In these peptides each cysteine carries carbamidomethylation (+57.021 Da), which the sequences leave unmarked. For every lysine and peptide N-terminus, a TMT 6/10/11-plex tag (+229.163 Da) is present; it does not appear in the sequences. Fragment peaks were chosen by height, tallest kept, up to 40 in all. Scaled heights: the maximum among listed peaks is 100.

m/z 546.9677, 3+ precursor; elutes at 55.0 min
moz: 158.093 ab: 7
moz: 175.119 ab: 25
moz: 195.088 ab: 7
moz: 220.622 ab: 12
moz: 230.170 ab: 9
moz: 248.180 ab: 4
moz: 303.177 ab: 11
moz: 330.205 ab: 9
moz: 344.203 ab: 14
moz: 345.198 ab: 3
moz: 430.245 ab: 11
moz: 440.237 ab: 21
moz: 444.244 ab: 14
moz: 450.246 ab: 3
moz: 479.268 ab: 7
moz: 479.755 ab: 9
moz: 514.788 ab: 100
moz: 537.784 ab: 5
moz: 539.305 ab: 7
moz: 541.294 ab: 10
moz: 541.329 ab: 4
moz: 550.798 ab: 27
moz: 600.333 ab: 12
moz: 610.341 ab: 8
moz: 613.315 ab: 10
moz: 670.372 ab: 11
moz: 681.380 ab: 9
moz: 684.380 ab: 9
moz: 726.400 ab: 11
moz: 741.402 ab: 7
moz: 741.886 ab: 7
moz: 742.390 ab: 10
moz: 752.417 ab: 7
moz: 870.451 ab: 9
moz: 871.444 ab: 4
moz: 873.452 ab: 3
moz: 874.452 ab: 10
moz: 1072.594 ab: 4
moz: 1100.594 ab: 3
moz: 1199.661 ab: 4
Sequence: TRAEAEAAAVHGAR
Estimated confidence: 0.99
Calculated monoisotopic mass: 1637.8801 Da
Error: +0.7 ppm
Matched intensity: 51%
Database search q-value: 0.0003
Protein: RNA-binding protein 26 (RBM26, Q5T8P6)
Location: 934-947
Protein's organism: Homo sapiens
Observed mass: 1637.881 Da
Residues the ladder does not order: T1-E4, A5-E6, G12-A13
Identified fragments: 158.09 is y1-17, 175.12 is y1, 195.09 is int HG, 220.62 is y4^2, 230.17 is whole tag, 303.18 is y3, 344.20 is b4^2, 440.24 is y4, 444.24 is b6^2, 539.31 is y5, 541.29 is p-17^3, 541.33 is b3-17, 550.80 is b9^2, 600.33 is b10^2, 610.34 is y6, 670.37 is b4-17, 681.38 is y7, 752.42 is y8, 870.45 is b6-17, 1072.59 is a9, 1100.59 is b9, 1199.66 is b10

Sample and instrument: Taxonomy: Homo sapiens. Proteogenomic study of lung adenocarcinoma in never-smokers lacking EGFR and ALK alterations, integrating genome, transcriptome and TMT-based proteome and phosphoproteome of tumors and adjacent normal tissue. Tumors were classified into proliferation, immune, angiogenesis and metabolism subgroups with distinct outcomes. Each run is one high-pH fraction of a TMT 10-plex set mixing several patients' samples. Peptides were produced with trypsin as the protease. Which instrument and fragmentation? Q Exactive and HCD.